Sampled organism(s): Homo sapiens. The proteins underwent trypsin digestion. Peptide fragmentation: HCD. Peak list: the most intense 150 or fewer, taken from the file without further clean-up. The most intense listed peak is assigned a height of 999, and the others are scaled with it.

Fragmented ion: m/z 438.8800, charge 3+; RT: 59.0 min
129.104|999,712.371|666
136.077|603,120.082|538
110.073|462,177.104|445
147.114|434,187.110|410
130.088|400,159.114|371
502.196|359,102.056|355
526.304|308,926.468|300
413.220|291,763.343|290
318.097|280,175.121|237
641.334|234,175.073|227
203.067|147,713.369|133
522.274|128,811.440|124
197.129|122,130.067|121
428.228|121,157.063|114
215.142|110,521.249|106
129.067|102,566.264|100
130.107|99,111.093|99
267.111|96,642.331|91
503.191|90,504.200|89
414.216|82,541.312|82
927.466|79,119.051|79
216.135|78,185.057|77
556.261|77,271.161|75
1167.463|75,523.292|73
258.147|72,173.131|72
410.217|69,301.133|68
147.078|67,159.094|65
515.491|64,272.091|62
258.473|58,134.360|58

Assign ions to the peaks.
102.06: imm. E
110.07: imm. H
129.10: y1-H2O
130.09: y1-NH3
130.11: y1-H2O isotope
147.11: y1
159.11: a2
187.11: b2
258.15: y2-H2O
318.10: internal SDN(deam)
413.22: y3
521.25: y9^2+
526.30: y4
641.33: y5
642.33: y5 isotope
712.37: y6
713.37: y6 isotope
811.44: y7
926.47: y8
927.47: y8 isotope

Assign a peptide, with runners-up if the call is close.
VSSDN(deam)VADLHEK (99%)

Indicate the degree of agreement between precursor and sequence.
Expected m/z 438.8773; deviation +6.3 ppm.

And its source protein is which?
Proteasome subunit beta type-5 (PSMB5, P28074), residues 246 to 257.